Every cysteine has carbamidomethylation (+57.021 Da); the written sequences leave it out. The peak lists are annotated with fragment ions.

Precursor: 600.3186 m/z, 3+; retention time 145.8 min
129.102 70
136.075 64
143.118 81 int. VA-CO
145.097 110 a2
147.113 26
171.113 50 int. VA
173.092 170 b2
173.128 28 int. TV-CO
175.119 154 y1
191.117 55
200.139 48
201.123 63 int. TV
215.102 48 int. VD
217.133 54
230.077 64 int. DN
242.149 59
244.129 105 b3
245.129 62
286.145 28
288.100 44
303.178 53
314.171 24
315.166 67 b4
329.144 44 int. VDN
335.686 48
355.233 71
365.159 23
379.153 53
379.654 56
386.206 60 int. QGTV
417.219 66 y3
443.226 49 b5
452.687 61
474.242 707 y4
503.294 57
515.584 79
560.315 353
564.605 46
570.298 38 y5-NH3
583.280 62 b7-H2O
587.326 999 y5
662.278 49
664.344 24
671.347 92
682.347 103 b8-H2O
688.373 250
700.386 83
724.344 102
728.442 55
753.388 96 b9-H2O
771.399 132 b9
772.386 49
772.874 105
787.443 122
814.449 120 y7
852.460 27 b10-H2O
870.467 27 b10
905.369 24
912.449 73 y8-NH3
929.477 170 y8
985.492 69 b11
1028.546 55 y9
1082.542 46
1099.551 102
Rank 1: TAAAQGTVAVDNILGQNR
Posterior probability: 99%
Other possibilities: none close
PTMs: none | Error: +0.4 ppm | Explained intensity: 60%

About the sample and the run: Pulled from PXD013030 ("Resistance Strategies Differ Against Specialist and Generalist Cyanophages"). Conditions of this sample: organism: Synechococcus; treatment: cyanophage infection. Peptides were produced with trypsin as the protease. Spectra were acquired by HCD fragmentation; the instrument was Q Exactive.